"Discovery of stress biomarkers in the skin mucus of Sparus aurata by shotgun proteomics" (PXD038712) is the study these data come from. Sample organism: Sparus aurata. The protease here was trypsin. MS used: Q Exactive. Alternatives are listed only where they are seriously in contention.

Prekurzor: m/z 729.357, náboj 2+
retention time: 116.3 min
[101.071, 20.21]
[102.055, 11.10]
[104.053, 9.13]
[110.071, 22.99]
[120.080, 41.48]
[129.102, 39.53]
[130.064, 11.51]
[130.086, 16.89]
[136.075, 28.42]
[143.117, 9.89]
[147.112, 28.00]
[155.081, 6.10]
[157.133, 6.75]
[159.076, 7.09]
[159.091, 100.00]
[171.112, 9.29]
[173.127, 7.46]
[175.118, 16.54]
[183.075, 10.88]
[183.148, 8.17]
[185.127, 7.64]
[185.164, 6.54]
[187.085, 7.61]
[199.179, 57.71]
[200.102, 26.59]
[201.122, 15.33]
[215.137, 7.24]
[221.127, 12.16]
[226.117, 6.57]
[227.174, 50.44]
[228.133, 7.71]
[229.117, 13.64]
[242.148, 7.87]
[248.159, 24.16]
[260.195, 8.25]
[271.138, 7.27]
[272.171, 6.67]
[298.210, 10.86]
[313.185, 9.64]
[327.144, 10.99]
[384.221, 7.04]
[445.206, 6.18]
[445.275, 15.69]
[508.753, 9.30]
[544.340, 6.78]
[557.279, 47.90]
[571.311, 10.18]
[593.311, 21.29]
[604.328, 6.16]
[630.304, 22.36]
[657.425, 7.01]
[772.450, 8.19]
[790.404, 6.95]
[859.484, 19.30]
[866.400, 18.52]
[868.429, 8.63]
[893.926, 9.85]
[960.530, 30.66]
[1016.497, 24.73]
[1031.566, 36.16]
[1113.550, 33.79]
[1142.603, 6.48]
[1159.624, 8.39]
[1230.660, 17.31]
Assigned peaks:
147.112 y1 +K
248.159 y2 +T
604.328 y5 +LQD
790.404 y6 +W
1016.497 y8 +PE
508.753 y8^2
1113.550 y9 +P
557.279 y9^2
159.076 b2 +AS
129.102 y1-H2O
130.086 y1-NH3
327.144 b3-H2O
101.071 imm(Q)
102.055 imm(E)
159.091 imm(W)
Top candidate: ASWPPEWLQDTK
Reliability: 0.99
Other candidates: none
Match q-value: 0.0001 | Observed mass: 1456.699 Da | Residues whose order the peaks leave open: A1-S2, P5-E6, L8-D10
Likely also present: ILAQATSDLVNAIK, 2+, precursor 728.92. Ions: b2 227.174, y2 260.195, b3 298.210, y4 445.275, y5 544.340, y6 657.425, y7 772.450, y8 859.484, y9 960.530, y10 1031.566, y11 1159.624, y12 1230.660